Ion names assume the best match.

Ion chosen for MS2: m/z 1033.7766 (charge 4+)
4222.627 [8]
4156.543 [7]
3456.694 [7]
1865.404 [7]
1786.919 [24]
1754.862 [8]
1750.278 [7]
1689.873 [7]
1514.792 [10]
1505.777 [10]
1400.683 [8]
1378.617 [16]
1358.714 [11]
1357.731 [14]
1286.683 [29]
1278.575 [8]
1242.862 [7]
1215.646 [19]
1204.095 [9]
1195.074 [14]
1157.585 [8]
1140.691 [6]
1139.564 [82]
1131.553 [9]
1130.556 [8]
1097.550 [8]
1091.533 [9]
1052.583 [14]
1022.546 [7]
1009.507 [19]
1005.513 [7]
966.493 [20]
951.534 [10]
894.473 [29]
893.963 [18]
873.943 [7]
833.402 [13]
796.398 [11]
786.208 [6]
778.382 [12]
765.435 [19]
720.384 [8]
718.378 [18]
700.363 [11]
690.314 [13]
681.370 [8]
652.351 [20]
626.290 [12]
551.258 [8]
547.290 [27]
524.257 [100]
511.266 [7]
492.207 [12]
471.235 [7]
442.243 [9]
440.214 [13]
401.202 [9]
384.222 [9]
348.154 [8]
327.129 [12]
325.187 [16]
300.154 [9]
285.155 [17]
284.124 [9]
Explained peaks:
285.155 int GIN
300.154 b3
325.187 int PNL
327.129 int DPN
348.154 int PYS
384.222 int GINV
401.202 b4
440.214 int LDPN
471.235 int NLWG
492.207 int PYSGS
511.266 int PNLW
524.257 y4
652.351 y5
681.370 int PNLWGI
700.363 b7-H2O
718.378 b7
765.435 y6
833.402 b8
893.963 y16^2+
951.534 y8
1009.507 y19^2+
1052.583 y9
1130.556 y21-H2O^2+
1139.564 y21^2+
1157.585 b11
1195.074 y22-NH3^2+
1215.646 y10
1286.683 y11
1357.731 y12
1400.683 b13
1689.873 y15
1786.919 y16
Sequences that fit:
1. ALDTFGLDPNLWGINVQPYSGSPANFAAYTSVLKPHDR (confidence 90%)
Modified residues: none
Calculated mass: 4131.0490 Da
Mass error: +6.8 ppm
Bonds covered: 18 of 37
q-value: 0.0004
From protein: Serine hydroxymethyltransferase (SHMT2, A0A671VP96)
Position in protein: 170-207
Taxon: Sparus aurata
Precursor neutral mass: 4131.077 Da

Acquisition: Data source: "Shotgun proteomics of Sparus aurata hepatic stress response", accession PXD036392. The analysed material came from Sparus aurata. Conditions of this sample: material: liver; trial: hypoxia; time: 48 h. For digestion, trypsin was used. Instrument for these spectra: Q Exactive.